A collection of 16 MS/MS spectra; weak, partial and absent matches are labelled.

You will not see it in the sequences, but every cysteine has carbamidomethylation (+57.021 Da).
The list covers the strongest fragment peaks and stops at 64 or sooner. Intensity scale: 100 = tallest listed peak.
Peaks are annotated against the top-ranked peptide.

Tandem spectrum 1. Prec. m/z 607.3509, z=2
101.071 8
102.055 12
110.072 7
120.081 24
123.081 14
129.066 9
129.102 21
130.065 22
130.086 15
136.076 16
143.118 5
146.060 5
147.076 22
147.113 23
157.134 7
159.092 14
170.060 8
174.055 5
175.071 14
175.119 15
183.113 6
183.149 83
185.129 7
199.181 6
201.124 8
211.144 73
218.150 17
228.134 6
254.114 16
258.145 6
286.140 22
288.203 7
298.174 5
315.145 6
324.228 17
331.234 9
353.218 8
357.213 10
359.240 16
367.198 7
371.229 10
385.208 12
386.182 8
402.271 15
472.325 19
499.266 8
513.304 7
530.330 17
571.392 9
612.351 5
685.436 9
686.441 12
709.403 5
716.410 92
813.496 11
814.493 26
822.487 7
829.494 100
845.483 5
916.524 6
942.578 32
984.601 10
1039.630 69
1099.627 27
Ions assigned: none made
Best match: no reliable match

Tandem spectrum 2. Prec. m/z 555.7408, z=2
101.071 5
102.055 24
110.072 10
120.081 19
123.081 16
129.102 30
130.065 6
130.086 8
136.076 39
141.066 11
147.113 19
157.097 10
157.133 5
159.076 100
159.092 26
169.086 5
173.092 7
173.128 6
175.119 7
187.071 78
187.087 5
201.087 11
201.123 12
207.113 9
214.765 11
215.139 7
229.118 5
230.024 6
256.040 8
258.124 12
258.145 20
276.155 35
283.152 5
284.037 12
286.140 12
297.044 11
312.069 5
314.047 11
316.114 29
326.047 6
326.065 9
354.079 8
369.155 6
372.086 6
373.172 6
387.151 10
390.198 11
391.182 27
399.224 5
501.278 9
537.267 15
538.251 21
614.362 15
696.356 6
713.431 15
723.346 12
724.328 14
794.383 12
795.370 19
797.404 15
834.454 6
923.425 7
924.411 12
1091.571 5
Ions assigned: none made
Best match: no peptide assigned

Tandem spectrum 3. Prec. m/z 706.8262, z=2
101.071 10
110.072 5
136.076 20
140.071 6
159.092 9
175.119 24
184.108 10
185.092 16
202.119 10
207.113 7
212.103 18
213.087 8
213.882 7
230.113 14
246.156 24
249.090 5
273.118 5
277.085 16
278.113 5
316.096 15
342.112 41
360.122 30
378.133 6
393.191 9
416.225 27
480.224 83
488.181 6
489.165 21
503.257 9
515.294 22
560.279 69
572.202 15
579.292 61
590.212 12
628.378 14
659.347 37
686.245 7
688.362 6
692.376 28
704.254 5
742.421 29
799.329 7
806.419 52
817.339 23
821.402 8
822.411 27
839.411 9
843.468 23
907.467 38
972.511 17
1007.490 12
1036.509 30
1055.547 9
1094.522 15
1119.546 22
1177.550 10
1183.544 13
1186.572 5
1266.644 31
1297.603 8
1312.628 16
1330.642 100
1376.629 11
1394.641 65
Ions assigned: none made
Best match: unknown

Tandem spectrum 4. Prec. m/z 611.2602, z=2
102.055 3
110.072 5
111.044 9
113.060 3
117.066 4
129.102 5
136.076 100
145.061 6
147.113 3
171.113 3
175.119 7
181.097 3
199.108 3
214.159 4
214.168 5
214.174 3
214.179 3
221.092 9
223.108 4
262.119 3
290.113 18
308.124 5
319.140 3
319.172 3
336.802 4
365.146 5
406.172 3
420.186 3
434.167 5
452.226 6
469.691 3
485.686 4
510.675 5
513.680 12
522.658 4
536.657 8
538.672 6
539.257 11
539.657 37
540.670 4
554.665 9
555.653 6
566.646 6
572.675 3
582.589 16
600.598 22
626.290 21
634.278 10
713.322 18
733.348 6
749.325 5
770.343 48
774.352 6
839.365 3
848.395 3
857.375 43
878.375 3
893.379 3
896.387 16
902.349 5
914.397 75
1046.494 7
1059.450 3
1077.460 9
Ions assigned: none made
Best match: unassigned

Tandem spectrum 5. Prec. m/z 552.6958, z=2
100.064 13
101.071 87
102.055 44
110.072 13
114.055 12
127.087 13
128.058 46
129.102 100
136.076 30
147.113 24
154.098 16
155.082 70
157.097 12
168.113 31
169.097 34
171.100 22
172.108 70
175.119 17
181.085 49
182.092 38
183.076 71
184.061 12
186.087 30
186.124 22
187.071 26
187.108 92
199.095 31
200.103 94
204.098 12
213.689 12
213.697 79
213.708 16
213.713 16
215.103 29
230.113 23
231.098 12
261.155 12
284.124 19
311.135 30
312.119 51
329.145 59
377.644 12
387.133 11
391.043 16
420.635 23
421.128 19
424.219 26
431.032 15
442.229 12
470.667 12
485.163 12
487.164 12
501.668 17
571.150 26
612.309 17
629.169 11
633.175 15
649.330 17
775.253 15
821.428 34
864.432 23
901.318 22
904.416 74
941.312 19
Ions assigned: none made
Best match: unknown

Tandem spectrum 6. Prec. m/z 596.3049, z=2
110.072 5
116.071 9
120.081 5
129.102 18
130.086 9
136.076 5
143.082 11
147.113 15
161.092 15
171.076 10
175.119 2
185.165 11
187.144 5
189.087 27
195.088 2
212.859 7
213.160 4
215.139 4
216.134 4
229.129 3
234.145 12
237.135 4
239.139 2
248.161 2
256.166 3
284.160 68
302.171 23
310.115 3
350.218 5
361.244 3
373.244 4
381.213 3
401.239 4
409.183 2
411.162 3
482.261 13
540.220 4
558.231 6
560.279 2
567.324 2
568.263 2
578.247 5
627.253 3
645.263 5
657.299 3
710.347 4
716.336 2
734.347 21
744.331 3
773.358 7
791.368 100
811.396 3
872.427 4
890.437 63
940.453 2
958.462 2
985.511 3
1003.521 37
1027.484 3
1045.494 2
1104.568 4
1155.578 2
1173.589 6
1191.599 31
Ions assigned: none made
Best match: no peptide assigned

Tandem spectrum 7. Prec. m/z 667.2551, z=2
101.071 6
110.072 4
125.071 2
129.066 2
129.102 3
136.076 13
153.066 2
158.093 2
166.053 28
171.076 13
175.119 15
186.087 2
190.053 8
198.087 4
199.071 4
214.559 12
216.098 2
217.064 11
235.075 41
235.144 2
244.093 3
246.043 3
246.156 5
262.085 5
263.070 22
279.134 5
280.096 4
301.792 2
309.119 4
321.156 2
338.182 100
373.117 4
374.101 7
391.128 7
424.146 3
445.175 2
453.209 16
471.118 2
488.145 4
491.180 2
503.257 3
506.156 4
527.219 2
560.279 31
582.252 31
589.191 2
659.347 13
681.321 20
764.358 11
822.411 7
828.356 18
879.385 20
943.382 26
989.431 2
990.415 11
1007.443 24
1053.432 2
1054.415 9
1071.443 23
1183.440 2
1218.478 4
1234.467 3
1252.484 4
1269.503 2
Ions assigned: none made
Best match: unknown

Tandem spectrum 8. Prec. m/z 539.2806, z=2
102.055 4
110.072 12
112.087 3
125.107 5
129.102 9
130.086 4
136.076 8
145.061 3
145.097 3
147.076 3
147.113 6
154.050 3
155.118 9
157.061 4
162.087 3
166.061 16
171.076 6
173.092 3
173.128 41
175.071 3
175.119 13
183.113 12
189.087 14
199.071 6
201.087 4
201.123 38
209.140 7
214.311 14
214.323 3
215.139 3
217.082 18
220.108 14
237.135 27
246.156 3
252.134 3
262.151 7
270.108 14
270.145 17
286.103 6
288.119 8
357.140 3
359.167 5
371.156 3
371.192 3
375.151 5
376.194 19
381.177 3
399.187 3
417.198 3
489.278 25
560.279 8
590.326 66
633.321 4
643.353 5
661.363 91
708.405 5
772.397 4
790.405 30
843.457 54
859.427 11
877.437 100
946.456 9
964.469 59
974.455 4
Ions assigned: none made
Best match: no confident match

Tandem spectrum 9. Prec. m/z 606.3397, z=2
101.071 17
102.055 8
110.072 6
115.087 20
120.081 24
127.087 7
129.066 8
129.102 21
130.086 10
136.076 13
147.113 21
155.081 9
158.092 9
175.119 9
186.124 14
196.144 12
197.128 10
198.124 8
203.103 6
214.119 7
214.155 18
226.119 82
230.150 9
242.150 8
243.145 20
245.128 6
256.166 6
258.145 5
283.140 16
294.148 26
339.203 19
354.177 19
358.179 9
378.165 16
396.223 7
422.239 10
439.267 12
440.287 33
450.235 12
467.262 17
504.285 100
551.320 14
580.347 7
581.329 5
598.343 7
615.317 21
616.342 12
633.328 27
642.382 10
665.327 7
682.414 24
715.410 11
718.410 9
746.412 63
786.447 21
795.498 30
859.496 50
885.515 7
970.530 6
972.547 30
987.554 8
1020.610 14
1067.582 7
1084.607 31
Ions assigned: none made
Best match: no confident match

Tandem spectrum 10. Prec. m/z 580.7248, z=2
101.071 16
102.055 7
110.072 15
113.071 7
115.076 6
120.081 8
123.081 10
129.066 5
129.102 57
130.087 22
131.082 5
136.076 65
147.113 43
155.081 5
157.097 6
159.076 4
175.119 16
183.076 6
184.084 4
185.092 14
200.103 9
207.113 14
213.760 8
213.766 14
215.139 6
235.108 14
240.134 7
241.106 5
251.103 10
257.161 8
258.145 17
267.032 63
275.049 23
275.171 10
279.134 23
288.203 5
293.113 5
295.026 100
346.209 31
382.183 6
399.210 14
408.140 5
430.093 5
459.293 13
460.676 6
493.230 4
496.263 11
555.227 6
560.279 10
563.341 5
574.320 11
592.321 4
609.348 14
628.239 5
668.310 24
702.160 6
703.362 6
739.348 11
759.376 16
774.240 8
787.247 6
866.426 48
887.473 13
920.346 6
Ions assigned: none made
Best match: none found

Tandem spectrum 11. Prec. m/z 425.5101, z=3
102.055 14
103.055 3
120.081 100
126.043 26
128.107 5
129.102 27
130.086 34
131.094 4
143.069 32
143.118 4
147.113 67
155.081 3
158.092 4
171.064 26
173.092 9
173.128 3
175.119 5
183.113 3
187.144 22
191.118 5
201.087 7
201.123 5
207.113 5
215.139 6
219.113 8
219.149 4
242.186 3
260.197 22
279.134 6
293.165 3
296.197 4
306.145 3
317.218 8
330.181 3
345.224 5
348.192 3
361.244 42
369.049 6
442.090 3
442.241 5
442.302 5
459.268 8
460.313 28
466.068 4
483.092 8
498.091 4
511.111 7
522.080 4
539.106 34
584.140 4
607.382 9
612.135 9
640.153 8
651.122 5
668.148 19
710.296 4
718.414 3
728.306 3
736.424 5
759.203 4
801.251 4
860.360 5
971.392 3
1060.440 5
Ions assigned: none made
Best match: no reliable match

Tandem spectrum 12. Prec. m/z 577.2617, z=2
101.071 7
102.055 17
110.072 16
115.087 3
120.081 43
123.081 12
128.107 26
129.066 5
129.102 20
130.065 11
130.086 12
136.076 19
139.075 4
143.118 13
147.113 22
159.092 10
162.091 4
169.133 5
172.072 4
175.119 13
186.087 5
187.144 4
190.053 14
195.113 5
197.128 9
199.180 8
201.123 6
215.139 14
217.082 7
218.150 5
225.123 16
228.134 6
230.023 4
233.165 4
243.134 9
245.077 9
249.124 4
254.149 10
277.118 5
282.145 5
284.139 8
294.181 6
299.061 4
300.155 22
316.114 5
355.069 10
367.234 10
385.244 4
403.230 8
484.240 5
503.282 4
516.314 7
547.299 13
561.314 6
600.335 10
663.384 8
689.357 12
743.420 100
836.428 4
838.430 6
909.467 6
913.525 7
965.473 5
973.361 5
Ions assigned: none made
Best match: no peptide assigned

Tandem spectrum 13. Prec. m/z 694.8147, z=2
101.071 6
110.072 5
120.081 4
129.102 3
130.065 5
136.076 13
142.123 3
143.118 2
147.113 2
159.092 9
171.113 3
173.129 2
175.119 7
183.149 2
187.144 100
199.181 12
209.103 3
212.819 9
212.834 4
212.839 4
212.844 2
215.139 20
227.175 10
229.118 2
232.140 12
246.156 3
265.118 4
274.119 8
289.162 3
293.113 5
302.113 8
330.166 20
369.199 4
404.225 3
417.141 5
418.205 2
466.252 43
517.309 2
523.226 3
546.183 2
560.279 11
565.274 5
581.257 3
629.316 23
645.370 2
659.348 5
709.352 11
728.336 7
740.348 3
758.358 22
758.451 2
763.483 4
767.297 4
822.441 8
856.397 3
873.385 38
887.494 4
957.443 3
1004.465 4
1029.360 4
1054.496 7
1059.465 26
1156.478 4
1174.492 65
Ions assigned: none made
Best match: none found

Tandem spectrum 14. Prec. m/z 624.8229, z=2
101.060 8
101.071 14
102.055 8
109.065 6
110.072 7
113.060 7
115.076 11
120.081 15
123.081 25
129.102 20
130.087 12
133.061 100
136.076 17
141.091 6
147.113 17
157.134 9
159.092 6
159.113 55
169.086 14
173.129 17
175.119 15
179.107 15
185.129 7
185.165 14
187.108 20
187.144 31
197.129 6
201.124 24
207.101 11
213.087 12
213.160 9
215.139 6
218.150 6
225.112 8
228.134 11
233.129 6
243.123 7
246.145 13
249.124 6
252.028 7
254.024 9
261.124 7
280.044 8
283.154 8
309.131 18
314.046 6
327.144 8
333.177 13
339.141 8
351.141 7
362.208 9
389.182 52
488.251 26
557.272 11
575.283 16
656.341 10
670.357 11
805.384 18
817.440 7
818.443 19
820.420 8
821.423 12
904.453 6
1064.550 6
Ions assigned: none made
Best match: no peptide assigned

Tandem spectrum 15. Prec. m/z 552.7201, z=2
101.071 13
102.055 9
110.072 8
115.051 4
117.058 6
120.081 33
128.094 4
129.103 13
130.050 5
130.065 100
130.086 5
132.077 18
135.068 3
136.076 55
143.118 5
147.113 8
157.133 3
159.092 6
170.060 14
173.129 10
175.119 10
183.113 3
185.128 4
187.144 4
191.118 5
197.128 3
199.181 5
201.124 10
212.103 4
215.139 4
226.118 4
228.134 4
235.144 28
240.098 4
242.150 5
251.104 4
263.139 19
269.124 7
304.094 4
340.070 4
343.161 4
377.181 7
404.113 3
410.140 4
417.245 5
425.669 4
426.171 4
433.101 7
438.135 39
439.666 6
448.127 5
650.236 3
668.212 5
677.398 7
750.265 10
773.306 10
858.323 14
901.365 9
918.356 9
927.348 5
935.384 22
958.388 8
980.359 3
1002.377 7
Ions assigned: none made
Best match: unidentified

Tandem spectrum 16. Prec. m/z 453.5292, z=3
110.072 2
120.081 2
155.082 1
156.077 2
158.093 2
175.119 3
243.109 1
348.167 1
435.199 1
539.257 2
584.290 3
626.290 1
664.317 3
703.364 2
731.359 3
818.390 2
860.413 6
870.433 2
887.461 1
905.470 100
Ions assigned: none made
Best match: unidentified

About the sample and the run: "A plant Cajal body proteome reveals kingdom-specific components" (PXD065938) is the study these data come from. Material from Nicotiana benthamiana was analysed. Digestion enzyme: trypsin. Processing: isotope clusters collapsed and converted to charge 1; other peaks left as measured.